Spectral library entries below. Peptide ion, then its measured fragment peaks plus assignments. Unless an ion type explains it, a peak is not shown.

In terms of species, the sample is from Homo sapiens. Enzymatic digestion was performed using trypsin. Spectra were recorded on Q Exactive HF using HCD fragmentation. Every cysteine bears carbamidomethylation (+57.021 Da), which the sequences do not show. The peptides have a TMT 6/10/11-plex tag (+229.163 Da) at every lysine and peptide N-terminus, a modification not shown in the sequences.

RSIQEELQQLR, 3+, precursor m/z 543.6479
<peaks>
m/z 486.77 I 100 (b6 2+)
m/z 175.12 I 91 (y1)
m/z 230.17 I 73 (tag ion)
m/z 657.40 I 51 (y5)
m/z 569.36 I 42 (b3-NH3)
m/z 456.28 I 40 (b2-NH3)
m/z 158.09 I 33 (y1-NH3)
m/z 607.34 I 28 (b8 2+)
m/z 416.26 I 27 (y3)
m/z 915.49 I 26 (y7)
m/z 422.25 I 26 (b5 2+)
m/z 193.64 I 25 (b1 2+)
m/z 697.42 I 24 (b4-NH3)
m/z 241.08 I 24 (int EE-H2O)
m/z 972.53 I 23 (b6)
m/z 786.45 I 23 (y6)
m/z 237.16 I 20 (b2 2+)
m/z 586.39 I 19 (b3)
m/z 357.73 I 19 (b4 2+)
m/z 527.29 I 16 (y4-NH3)
m/z 288.20 I 16 (y2)
m/z 955.50 I 15 (b6-NH3)
m/z 242.15 I 15 (int IQ)
m/z 112.09 I 14 (R-NH3 immonium)
m/z 826.46 I 14 (b5-NH3)
m/z 271.18 I 13 (y2-NH3)
m/z 843.49 I 12 (b5)
m/z 399.24 I 12 (y3-NH3)
m/z 768.44 I 11 (y6-H2O)
m/z 1043.55 I 11 (y8)
m/z 944.54 I 11 (a6)
m/z 1026.52 I 10 (y8-NH3)
m/z 522.28 I 9 (y8 2+)
m/z 1085.61 I 9 (b7)
m/z 257.12 I 8 (int QQ)
m/z 897.48 I 8 (y7-H2O)
m/z 1243.66 I 7 (y10)
m/z 259.09 I 7 (int EE)
m/z 671.37 I 7 (b9 2+)
m/z 1057.62 I 7 (a7)
</peaks>
P(correct): 99%

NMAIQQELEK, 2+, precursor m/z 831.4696
<peaks>
m/z 230.17 I 100 (tag ion)
m/z 546.29 I 77 (b3)
m/z 344.21 I 51 (b1)
m/z 475.25 I 48 (b2)
m/z 376.28 I 41 (y1)
m/z 659.37 I 32 (b4)
m/z 447.26 I 25 (a2)
m/z 787.43 I 23 (b5)
m/z 505.32 I 21 (y2)
m/z 618.40 I 19 (y3)
m/z 1044.54 I 15 (b7)
m/z 518.30 I 14 (a3)
m/z 316.22 I 13 (a1)
m/z 747.45 I 12 (y4)
m/z 915.49 I 11 (b6)
m/z 875.50 I 11 (y5)
m/z 1003.56 I 9 (y6)
m/z 631.38 I 9 (a4)
m/z 986.54 I 9 (y6-NH3)
m/z 1116.65 I 8 (y7)
m/z 1187.68 I 8 (y8)
m/z 240.10 I 6 (int QE-H2O)
m/z 858.48 I 5 (y5-NH3)
m/z 529.26 I 5 (b3-NH3)
m/z 985.55 I 5 (y6-H2O)
m/z 759.44 I 5 (a5)
m/z 729.44 I 5 (y4-H2O)
m/z 1318.73 I 4 (y9)
m/z 1157.62 I 4 (b8)
m/z 857.49 I 4 (y5-H2O)
m/z 1286.66 I 4 (b9)
m/z 822.96 I 3 (parent-NH3 2+)
m/z 1027.51 I 3 (b7-NH3)
m/z 487.31 I 3 (y2-H2O)
m/z 258.11 I 3 (int QE)
m/z 887.50 I 2 (a6)
m/z 1016.54 I 2 (a7)
m/z 386.17 I 2 (int QQE)
m/z 898.47 I 2 (b6-NH3)
m/z 370.21 I 2 (int IQQ)
m/z 257.12 I 2 (int QQ)
m/z 499.25 I 2 (int IQQE)
m/z 242.15 I 2 (int IQ)
m/z 203.09 I 2 (int MA)
m/z 371.19 I 2 (int QEL)
m/z 1129.62 I 1 (a8)
m/z 368.16 I 1 (int QQE-H2O)
m/z 313.19 I 1 (int AIQ)
</peaks>
P(correct): 99%

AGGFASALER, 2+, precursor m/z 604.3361
<peaks>
m/z 175.12 I 100 (y1)
m/z 230.17 I 84 (tag ion)
m/z 720.39 I 60 (b6)
m/z 791.42 I 49 (b7)
m/z 562.32 I 43 (b4)
m/z 633.36 I 37 (b5)
m/z 702.38 I 28 (b6-H2O)
m/z 907.46 I 24 (y9)
m/z 273.21 I 22 (a1)
m/z 301.21 I 19 (b1)
m/z 415.25 I 18 (b3)
m/z 158.09 I 17 (y1-NH3)
m/z 120.08 I 17 (F immonium)
m/z 534.32 I 17 (a4)
m/z 763.43 I 14 (a7)
m/z 692.39 I 14 (a6)
m/z 773.41 I 13 (b7-H2O)
m/z 287.13 I 12 (y2-NH3)
m/z 904.51 I 11 (b8)
m/z 112.09 I 10 (R-NH3 immonium)
m/z 358.23 I 8 (b2)
m/z 646.35 I 7 (y6)
m/z 304.16 I 7 (y2)
m/z 243.13 I 7 (int LE)
m/z 575.32 I 6 (y5)
m/z 333.16 I 6 (int GGFA)
m/z 400.22 I 6 (y3-NH3)
m/z 215.14 I 6 (int LE-CO)
m/z 850.44 I 6 (y8)
m/z 417.25 I 5 (y3)
m/z 488.28 I 5 (y4)
m/z 262.12 I 5 (int GGF)
m/z 157.11 I 4 (y1-H2O)
m/z 876.51 I 4 (a8)
m/z 141.07 I 4 (int AS-H2O)
m/z 595.33 I 4 (parent-H2O 2+)
m/z 890.44 I 4 (y9-NH3)
m/z 185.13 I 3 (int AL)
m/z 159.08 I 3 (int AS)
m/z 471.26 I 3 (y4-NH3)
m/z 793.42 I 3 (y7)
m/z 157.13 I 3 (int AL-CO)
m/z 272.16 I 3 (int SAL)
m/z 387.26 I 3 (a3)
</peaks>
P(correct): 99%

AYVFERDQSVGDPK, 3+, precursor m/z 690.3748
<peaks>
m/z 473.33 I 100 (y2)
m/z 230.17 I 67 (tag ion)
m/z 798.90 I 27 (b12 2+)
m/z 301.21 I 21 (b1)
m/z 563.34 I 20 (b3)
m/z 376.28 I 19 (y1)
m/z 464.27 I 15 (b2)
m/z 710.41 I 11 (b4)
m/z 273.21 I 8 (a1)
m/z 839.45 I 8 (b5)
m/z 120.08 I 8 (F immonium)
m/z 555.79 I 6 (b7 2+)
m/z 1093.55 I 5 (b7-NH3)
m/z 436.28 I 4 (a2)
m/z 1596.79 I 4 (b12)
m/z 136.08 I 4 (Y immonium)
m/z 535.34 I 4 (a3)
m/z 645.38 I 4 (y4)
m/z 811.46 I 3 (a5)
m/z 277.12 I 2 (int FE)
m/z 978.53 I 2 (b6-NH3)
m/z 588.36 I 2 (y3)
m/z 112.09 I 2 (R-NH3 immonium)
m/z 663.34 I 2 (b9 2+)
m/z 831.48 I 2 (y6)
</peaks>
P(correct): 99%